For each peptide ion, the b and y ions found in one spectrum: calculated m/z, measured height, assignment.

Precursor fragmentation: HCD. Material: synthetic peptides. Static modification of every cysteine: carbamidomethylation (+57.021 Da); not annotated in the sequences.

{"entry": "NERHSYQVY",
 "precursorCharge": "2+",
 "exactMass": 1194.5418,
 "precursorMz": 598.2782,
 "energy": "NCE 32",
 "ions": [[182.081,151,"y1"],[244.093,14,"b2"],[269.130,17,"b4^2+"],[281.150,105,"y2"],[312.646,79,"b5^2+"],[394.178,146,"b6^2+"],[400.194,58,"b3"],[409.208,8,"y3"],[458.207,1000,"b7^2+"],[507.741,145,"b8^2+"],[537.253,71,"b4"],[624.285,119,"b5"],[787.348,330,"b6"],[796.362,10,"y6"],[915.407,312,"b7"],[952.464,23,"y7"],[1014.475,31,"b8"]]}

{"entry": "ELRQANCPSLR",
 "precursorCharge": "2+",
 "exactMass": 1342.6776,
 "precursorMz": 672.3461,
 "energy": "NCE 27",
 "ions": [[175.119,141,"y1"],[288.203,32,"y2"],[399.235,90,"b3"],[472.288,95,"y4"],[607.825,1000,"y10^2+"],[632.318,46,"y5"],[712.374,31,"b6"],[746.361,56,"y6"],[817.398,61,"y7"],[872.404,77,"b7"],[945.457,96,"y8"],[1056.489,23,"b9"],[1169.573,98,"b10"]]}

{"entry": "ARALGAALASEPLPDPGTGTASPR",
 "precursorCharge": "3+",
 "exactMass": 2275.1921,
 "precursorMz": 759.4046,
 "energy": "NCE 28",
 "ions": [[175.119,27,"y1"],[272.172,43,"y2"],[306.185,31,"b7^2+"],[359.204,41,"y3"],[362.727,152,"b8^2+"],[398.245,160,"b9^2+"],[422.220,649,"y9^2+"],[430.241,31,"y4"],[441.761,69,"b10^2+"],[469.288,24,"b5"],[479.733,37,"y10^2+"],[506.283,56,"b11^2+"],[528.259,925,"y11^2+"],[531.289,24,"y5"],[540.325,50,"b6"],[554.809,144,"b12^2+"],[584.801,47,"y12^2+"],[588.310,90,"y6"],[611.362,223,"b7"],[633.328,353,"y13^2+"],[689.358,43,"y7"],[697.849,30,"y14^2+"],[724.446,254,"b8"],[741.365,60,"y15^2+"],[746.379,44,"y8"],[795.484,272,"b9"],[843.432,905,"y9"],[882.516,138,"b10"],[958.459,71,"y10"],[1011.558,868,"b11"],[1055.512,1000,"y11"],[1168.596,43,"y12"],[1221.695,431,"b13"],[1265.648,381,"y13"],[1433.775,45,"b15"]]}

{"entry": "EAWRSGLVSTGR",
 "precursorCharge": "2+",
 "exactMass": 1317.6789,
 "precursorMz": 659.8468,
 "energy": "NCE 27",
 "ions": [[175.119,713,"y1"],[420.220,315,"y4"],[519.289,181,"y5"],[543.267,306,"b4"],[559.807,150,"y10^2+"],[595.325,1000,"y11^2+"],[689.394,277,"y7"],[776.426,717,"y8"],[899.473,431,"b8"],[1087.553,193,"b10"],[1144.575,293,"b11"]]}

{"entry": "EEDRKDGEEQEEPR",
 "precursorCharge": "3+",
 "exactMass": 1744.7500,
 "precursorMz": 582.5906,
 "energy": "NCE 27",
 "ions": [[175.119,37,"y1"],[259.092,67,"b2"],[272.172,1000,"y2"],[329.661,52,"y5^2+"],[387.175,84,"b6^2+"],[401.214,117,"y3"],[480.207,81,"b8^2+"],[530.257,280,"y4"],[544.728,118,"y9^2+"],[608.757,114,"b10^2+"],[658.315,321,"y5"],[673.279,133,"b11^2+"],[686.826,154,"y11^2+"],[737.800,817,"b12^2+"],[744.340,92,"y12^2+"],[773.342,56,"b6"],[787.358,143,"y6"],[1088.449,57,"y9"]]}

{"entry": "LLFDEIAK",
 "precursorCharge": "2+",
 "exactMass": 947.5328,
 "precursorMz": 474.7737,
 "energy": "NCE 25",
 "ions": [[147.113,27,"y1"],[218.150,32,"y2"],[227.175,320,"b2"],[331.234,28,"y3"],[361.690,46,"y6^2+"],[374.244,12,"b3"],[418.232,23,"y7^2+"],[460.277,15,"y4"],[575.304,107,"y5"],[722.372,1000,"y6"],[835.456,143,"y7"]]}

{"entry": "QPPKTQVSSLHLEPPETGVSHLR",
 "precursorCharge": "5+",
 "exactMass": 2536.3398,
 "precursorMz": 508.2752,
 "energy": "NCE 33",
 "ions": [[175.119,213,"y1"],[213.135,96,"y3^2+"],[226.119,629,"b2"],[256.651,270,"y4^2+"],[257.149,84,"y7^3+"],[288.203,166,"y2"],[306.185,73,"y5^2+"],[334.696,117,"y6^2+"],[364.865,192,"y10^3+"],[385.219,167,"y7^2+"],[390.224,38,"b7^2+"],[401.888,229,"b11^3+"],[425.262,285,"y3"],[439.582,69,"b12^3+"],[477.256,115,"b9^2+"],[482.596,359,"b13^3+"],[491.260,39,"y13^3+"],[498.267,294,"y9^2+"],[512.294,957,"y4"],[514.947,566,"b14^3+"],[533.798,84,"b10^2+"],[546.793,1000,"y10^2+"],[547.298,528,"b15^3+"],[590.312,49,"b16^3+"],[602.328,239,"b11^2+"],[611.362,266,"y5"],[658.870,40,"b12^2+"],[668.384,422,"y6"],[696.367,56,"y19^3+"],[723.391,261,"b13^2+"],[769.432,286,"y7"],[771.417,39,"y21^3+"],[771.917,146,"b14^2+"],[898.474,84,"y8"],[995.527,199,"y9"],[1092.580,59,"y10"],[1221.622,52,"y11"]]}

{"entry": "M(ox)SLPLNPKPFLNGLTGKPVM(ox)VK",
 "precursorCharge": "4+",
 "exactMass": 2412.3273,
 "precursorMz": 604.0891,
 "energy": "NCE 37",
 "ions": [[147.113,331,"y1"],[235.075,787,"b2"],[246.181,102,"y2"],[348.159,746,"b3"],[393.217,140,"y3"],[438.255,94,"y8^2+"],[506.290,142,"y14^3+"],[523.307,119,"y10^2+"],[580.329,129,"y11^2+"],[581.339,142,"y16^3+"],[589.338,1000,"y5"],[636.871,173,"y12^2+"],[717.433,95,"y6"],[758.931,902,"y14^2+"],[774.454,266,"y7"],[871.505,262,"y16^2+"],[875.502,446,"y8"],[1045.607,128,"y10"],[1159.650,127,"y11"]]}